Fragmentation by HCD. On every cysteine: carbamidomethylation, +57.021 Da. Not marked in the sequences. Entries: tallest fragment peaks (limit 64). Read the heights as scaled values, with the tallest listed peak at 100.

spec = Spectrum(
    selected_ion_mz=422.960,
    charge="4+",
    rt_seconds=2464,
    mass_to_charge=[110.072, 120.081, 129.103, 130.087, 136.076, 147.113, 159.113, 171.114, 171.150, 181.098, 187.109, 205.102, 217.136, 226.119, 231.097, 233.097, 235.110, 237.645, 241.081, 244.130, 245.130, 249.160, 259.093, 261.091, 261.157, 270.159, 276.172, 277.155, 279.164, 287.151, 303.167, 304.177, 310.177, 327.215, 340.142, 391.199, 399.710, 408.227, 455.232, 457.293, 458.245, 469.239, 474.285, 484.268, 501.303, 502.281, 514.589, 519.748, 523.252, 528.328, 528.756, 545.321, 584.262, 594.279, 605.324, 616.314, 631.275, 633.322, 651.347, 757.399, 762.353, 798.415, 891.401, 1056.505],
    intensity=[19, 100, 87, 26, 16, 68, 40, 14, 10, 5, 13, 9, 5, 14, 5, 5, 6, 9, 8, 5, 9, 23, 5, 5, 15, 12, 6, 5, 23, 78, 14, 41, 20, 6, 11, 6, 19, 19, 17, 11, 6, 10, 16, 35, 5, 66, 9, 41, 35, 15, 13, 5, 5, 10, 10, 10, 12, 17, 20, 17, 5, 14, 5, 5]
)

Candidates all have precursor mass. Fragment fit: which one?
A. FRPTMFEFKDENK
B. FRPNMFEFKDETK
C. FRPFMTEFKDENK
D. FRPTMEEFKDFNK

FRPTMEEFKDFNK (D).

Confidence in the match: confident, 99%
Annotated peaks: 120.081: F immonium | 129.103: y1-H2O | 287.151: b2-NH3 | 147.113: y1 | 502.281: b4 | 519.748: b8^2 | 304.177: b2 | 523.252: y4 | 484.268: b4-H2O | 130.087: y1-NH3 | 651.347: y5 | 399.710: y6^2 | 408.227: y3 | 455.232: y7-H2O^2 | 633.322: b5 | 474.285: a4 | 261.157: y2 | 798.415: y6 | 528.756: y8^2 | 594.279: y9^2 | 605.324: a5 | 514.589: y12^3 | 205.102: TM-CO internal | 241.081: EE-H2O internal | 391.199: y3-NH3 | 276.172: FK internal | 231.097: EE-CO internal | 261.091: ME internal | 233.097: TM internal | 244.130: y2-NH3 | 259.093: EE internal | 762.353: b6 | 1056.505: y8 | 891.401: b7